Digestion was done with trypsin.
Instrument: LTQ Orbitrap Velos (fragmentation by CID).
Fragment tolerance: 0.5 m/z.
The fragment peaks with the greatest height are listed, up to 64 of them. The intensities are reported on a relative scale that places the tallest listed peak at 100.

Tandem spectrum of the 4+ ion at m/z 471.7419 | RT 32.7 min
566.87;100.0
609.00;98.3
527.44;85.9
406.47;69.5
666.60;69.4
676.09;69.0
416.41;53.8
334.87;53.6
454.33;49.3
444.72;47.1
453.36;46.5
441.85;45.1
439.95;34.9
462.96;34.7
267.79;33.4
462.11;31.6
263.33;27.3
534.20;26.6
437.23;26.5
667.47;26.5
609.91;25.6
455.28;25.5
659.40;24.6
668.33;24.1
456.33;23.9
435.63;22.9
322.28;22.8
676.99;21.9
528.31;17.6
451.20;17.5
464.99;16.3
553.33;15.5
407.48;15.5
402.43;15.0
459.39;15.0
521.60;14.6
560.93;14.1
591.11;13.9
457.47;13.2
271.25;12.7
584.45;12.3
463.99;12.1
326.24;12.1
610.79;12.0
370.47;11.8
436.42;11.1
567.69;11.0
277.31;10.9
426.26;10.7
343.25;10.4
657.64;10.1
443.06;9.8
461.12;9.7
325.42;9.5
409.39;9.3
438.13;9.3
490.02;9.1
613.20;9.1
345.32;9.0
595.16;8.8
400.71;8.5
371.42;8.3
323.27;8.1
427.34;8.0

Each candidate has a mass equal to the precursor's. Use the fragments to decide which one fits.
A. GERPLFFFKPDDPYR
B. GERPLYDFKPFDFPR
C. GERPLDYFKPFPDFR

Select C (GERPLDYFKPFPDFR). Matched fragment ions of the b and y series: 11 for A, 17 for B and 23 for C.

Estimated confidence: 99%
Explained peaks: {"267.79": "y4++", "322.28": "y2+", "334.87": "b6++", "343.25": "b3+", "406.47": "y9+++", "416.41": "b7++", "437.23": "y3+", "438.13": "y3+ isotope", "444.72": "y10+++ or y7-H2O++", "527.44": "y8++", "534.20": "y4+", "553.33": "b5+", "566.87": "y13+++", "609.00": "y9++", "666.60": "y10++", "676.09": "b11++"}